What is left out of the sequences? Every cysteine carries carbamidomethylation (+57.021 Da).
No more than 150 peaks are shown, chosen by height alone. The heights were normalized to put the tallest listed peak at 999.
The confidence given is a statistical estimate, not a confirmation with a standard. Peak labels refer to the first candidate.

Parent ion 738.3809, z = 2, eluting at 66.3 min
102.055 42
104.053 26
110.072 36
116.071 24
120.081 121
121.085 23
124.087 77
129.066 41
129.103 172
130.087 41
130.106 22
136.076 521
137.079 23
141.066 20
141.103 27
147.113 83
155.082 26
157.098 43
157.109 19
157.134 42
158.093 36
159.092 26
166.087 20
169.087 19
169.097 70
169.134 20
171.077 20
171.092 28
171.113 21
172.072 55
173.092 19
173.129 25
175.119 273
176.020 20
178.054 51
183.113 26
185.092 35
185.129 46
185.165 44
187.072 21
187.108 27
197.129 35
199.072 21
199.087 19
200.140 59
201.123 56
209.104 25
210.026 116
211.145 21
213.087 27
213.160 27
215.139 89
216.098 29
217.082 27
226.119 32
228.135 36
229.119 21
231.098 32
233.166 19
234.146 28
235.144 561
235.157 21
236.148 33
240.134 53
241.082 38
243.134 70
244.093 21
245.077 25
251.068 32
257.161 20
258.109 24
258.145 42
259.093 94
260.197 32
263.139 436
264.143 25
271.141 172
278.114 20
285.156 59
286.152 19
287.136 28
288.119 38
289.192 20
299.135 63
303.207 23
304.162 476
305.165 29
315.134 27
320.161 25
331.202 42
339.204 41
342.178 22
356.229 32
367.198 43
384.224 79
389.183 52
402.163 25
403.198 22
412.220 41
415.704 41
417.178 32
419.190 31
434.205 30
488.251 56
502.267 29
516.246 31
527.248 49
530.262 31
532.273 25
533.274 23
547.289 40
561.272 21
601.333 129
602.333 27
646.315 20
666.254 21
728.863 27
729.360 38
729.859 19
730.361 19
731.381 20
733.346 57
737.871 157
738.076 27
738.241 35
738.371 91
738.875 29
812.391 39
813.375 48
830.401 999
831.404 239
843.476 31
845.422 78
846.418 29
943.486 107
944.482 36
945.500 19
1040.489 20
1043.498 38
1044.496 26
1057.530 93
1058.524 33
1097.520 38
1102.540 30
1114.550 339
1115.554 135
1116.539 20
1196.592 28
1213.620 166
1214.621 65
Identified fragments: 175.119: y1, 304.162: y2, 419.190: y3, 532.273: y4, 646.315: y5, 733.346: y6, 830.401: y7, 415.704: y7^2, 943.486: y8, 1057.530: y9, 1114.550: y10, 1213.620: y11, 263.139: b2, 157.109: y1-H2O, 158.093: y1-NH3, 286.152: y2-H2O, 287.136: y2-NH3, 402.163: y3-NH3, 812.391: y7-H2O, 813.375: y7-NH3, 1097.520: y10-NH3, 1196.592: y11-NH3, 516.246: b5-NH3, 235.144: a2, 129.103: VG-CO internal, 157.098: VG internal, 172.072: GN internal, 185.092: PS internal, 200.140: NL-CO internal, 201.123: ID-CO internal, 211.145: LP internal, 217.082: DE-CO internal, 228.135: NL internal, 229.119: ID internal, 245.077: DE internal, 271.141: VGN internal, 285.156: GNL internal, 299.135: PSN internal, 320.161: YVG internal, 384.224: VGNL internal, 412.220: NLPS internal, 434.205: YVGN internal, 527.248: PSNID internal, 102.055: imm(E), 136.076: imm(Y), 130.106: VG-CO internal M+1, 137.079: imm(Y) M+1, 236.148: a2 M+1, 264.143: b2 M+1, 305.165: y2 M+1, 831.404: y7 M+1, 944.482: y8 M+1, 1058.524: y9 M+1, 1115.554: y10 M+1, 1214.621: y11 M+1
Sequences that fit: {"VYVGNLPSNIDER": 0.99}
Mods: none
Molecular formula: C64H102N18O22
Theoretical neutral mass: 1474.7416 Da
Precursor mass error: +3.8 ppm
Bonds covered: 11 of 12
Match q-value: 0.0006
Measured neutral mass: 1474.747 Da
Stretches of unproven order: V1-Y2

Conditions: enzyme=trypsin. Fragmentation: HCD; instrument: Q Exactive.